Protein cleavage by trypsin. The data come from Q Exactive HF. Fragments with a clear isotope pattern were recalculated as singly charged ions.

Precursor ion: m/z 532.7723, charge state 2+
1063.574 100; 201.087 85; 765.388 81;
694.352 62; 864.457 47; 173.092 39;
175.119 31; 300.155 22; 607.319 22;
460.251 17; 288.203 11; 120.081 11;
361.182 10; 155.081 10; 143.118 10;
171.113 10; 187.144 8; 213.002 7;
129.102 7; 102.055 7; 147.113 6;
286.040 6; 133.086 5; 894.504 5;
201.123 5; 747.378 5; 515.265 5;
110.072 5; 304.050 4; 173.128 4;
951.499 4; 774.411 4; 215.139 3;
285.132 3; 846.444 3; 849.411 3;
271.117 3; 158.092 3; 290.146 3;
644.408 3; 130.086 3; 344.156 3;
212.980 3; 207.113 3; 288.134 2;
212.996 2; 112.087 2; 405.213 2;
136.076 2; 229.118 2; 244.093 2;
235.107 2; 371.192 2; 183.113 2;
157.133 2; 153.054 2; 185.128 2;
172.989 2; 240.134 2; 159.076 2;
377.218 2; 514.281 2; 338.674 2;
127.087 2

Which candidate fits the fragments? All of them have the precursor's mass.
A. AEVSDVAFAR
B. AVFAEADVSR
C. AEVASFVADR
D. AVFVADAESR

It is C, AEVASFVADR.

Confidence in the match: near certain, 99%
Matched peaks:
102.055,Imm-E
112.087,Imm-R-NH3
120.081,Imm-F
143.118,VA-CO internal
158.092,y1-NH3
159.076,AS internal
171.113,VA internal
173.092,a2
175.119,y1
201.087,b2
201.123,EV-CO internal
207.113,SF-CO internal
229.118,EV internal
235.107,SF internal
290.146,y2
300.155,b3
338.674,y6-H2O 2+
344.156,y3-NH3
361.182,y3
371.192,b4
405.213,VASF internal
460.251,y4
607.319,y5
694.352,y6
747.378,y7-H2O
765.388,y7
846.444,y8-H2O
864.457,y8